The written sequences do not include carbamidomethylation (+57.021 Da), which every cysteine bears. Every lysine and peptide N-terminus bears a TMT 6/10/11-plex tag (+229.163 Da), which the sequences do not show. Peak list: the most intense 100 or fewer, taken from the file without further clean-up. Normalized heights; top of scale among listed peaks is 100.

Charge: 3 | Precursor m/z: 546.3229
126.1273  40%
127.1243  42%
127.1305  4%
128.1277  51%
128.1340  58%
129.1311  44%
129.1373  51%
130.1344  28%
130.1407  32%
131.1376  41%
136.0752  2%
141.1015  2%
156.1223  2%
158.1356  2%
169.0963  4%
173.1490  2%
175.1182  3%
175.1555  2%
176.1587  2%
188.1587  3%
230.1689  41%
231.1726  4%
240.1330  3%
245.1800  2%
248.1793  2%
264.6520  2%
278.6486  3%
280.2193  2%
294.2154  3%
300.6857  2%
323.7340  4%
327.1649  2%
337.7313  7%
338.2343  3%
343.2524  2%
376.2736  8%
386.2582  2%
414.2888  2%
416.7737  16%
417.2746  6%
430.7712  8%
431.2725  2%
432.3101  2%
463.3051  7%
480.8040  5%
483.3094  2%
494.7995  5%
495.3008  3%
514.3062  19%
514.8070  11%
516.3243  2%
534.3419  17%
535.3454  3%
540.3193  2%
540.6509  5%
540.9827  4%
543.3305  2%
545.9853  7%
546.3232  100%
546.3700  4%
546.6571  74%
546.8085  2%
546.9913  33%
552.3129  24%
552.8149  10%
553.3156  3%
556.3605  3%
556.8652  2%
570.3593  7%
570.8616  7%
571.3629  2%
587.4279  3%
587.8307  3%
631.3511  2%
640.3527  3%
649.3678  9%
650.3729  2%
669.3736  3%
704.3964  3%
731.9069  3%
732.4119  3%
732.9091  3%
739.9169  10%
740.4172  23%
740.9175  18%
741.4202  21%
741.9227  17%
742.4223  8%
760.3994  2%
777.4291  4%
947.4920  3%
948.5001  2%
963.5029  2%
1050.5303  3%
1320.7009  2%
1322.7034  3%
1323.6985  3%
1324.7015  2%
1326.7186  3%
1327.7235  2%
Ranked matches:
  KSWQDASK	0.99
Modified residues: only the fixed ones | Precursor mass error: -5.1 ppm | Intensity explained: 73% | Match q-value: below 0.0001 | Taxon: Mus musculus | Measured neutral mass: 1635.947 Da
Labelled peaks:
546.3232: precursor^3+
546.6571: precursor^3+ isotope
128.1340: tag reporter
129.1373: tag reporter
128.1277: tag reporter
129.1311: tag reporter
127.1243: tag reporter
230.1689: cleaved tag
131.1376: tag reporter
126.1273: tag reporter
546.9913: precursor^3+ 2nd isotope
130.1407: tag reporter
130.1344: tag reporter
552.3129: b(5)^2+
534.3419: y(3)
552.8149: b(5)^2+ isotope
649.3678: y(4)
430.7712: b(3)^2+
376.2736: y(1)
463.3051: y(2)
337.7313: b(2)^2+
494.7995: b(4)^2+
540.6509: precursor-17^3+
540.9827: precursor-17^3+ isotope
231.1726: cleaved tag isotope
127.1305: tag reporter
777.4291: y(5)
535.3454: y(3) isotope
294.2154: b(1)^2+
1050.5303: y(7)
587.8307: b(6)^2+
587.4279: b(1)
338.2343: b(2)^2+ isotope
553.3156: b(5)^2+ 2nd isotope
495.3008: b(4)^2+ isotope
540.3193: precursor-18^3+
963.5029: y(6)
650.3729: y(4) isotope
760.3994: y(5)-17
631.3511: b(7)^2+
431.2725: b(3)^2+ isotope

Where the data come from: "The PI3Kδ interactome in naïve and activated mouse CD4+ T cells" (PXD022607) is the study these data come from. Sample species: Mus musculus. The enzyme used for digestion was trypsin. Spectra from Q Exactive Plus, fragmentation method HCD.